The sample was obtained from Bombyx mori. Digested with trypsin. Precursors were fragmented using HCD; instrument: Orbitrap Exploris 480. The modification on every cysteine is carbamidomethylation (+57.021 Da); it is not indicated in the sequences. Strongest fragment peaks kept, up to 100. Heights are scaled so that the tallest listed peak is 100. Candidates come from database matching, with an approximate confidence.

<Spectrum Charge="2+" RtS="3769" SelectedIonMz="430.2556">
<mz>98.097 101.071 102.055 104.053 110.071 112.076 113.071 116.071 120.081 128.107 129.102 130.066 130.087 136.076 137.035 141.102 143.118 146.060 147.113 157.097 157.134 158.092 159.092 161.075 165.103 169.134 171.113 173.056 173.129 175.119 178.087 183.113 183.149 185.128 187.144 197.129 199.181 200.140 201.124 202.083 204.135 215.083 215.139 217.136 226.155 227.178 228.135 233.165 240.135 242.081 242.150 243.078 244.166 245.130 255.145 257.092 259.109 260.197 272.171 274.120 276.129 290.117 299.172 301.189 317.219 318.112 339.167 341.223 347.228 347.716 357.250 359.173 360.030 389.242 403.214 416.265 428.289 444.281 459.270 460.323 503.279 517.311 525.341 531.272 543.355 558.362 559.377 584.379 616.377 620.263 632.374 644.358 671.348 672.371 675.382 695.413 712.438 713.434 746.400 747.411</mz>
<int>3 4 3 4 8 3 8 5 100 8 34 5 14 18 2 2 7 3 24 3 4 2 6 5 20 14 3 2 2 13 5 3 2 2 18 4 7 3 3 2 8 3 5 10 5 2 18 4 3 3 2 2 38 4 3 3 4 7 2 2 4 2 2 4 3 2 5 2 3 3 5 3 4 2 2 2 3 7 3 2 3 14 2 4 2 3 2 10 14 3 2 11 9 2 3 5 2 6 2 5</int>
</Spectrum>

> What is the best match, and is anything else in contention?
FQGVALPK
Match probability: 99%
Could also be: none close

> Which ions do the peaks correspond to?
120.08	imm. F
244.17	y2
129.10	y1-H2O
147.11	y1
228.14	internal GVA
130.09	y1-NH3
584.38	y6
226.16	y2-H2O
357.25	y3
695.41	y7-NH3
259.11	b2-NH3
101.07	imm. Q
428.29	y4
712.44	y7

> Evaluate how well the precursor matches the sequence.
Calculation gives m/z 430.2554, hence an error of +0.4 ppm.

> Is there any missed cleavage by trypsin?
No missed cleavages.